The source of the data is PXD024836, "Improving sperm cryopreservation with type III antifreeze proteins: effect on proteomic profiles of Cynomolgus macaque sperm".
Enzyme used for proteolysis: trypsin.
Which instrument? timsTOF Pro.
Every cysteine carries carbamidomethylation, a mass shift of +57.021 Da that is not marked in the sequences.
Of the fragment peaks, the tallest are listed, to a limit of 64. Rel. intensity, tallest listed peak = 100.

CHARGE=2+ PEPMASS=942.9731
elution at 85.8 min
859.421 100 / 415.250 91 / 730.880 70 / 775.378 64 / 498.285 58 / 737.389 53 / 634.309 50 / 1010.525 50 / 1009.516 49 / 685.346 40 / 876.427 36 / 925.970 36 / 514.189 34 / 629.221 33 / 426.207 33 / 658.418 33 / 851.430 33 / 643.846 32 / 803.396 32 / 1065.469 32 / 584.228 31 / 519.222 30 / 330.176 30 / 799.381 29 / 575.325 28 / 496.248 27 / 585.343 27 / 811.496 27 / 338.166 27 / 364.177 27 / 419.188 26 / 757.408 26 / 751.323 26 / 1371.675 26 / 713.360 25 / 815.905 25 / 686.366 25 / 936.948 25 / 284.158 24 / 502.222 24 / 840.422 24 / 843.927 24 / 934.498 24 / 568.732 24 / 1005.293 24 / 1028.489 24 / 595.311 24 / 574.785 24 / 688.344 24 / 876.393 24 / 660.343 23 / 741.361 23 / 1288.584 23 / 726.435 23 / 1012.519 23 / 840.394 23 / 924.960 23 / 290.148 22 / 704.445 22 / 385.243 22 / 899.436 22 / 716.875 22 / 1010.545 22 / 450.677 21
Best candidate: STLITDGSTPINLFSTAF, probable
PTMs: none | Elemental formula: C85H133N19O29 | Theoretical neutral mass: 1883.9517 Da | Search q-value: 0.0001 | Measured neutral mass: 1883.932 Da | Termini: one end was not made by the enzyme | Order taken from the database: S1-I4, T5-G7, P10-I11, L13-S15, T16-F18
Ion assignments:
| m/z | ion |
|---|---|
| 415.250 | b4 |
| 775.378 | b8 |
| 498.285 | b5-H2O |
| 1010.525 | y9 isotope |
| 1009.516 | y9 |
| 685.346 | y6 |
| 876.427 | b9 |
| 799.381 | y7 |
| 338.166 | y3 |
| 284.158 | b3-H2O |
| 688.344 | b7 |